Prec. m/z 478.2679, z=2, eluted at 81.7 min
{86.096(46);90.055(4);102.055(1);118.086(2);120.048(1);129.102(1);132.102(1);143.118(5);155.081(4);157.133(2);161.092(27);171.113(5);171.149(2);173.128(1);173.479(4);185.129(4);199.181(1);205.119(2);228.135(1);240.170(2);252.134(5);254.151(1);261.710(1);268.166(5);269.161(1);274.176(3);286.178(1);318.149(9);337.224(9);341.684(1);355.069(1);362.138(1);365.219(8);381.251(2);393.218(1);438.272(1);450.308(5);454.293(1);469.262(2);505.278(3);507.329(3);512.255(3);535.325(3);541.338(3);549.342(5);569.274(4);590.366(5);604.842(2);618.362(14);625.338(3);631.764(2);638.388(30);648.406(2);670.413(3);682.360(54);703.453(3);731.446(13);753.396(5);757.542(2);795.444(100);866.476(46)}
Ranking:
1. GLM[+15.9949]PPGLLAA (confidence 99%)
Formula: C43H74N10O12S
Calculated mass: 954.5208 Da
Error: +0.4 ppm
Matched intensity: 84%
Species: Homo sapiens
Order not shown by the fragments: G1-L2
Interpreted peaks: 90.055 [y1]; 161.092 [y2]; 274.176 [y3]; 541.338 [y6]; 638.388 [y7]; 171.113 [b2]; 318.149 [b3]; 512.255 [b5]; 569.274 [b6]; 682.360 [b7]; 795.444 [b8]; 866.476 [b9]; 254.151 [b3-CH4SO]; 505.278 [b6-CH4SO]; 618.362 [b7-CH4SO]; 731.446 [b8-CH4SO]; 143.118 [a2]; 469.262 [parent-H2O++]; 155.081 [int PG]; 157.133 [int LA-CO]; 185.129 [int LA]; 252.134 [int PPG]; 268.166 [int PGL]; 365.219 [int PPGL]; 381.251 [int PGLL]; 549.342 [int PPGLLA]; 86.096 [imm. L/I]

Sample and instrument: Species of origin: Homo sapiens. The spectra come from peptides that were not subjected to protease digestion. Instrument = Orbitrap Fusion.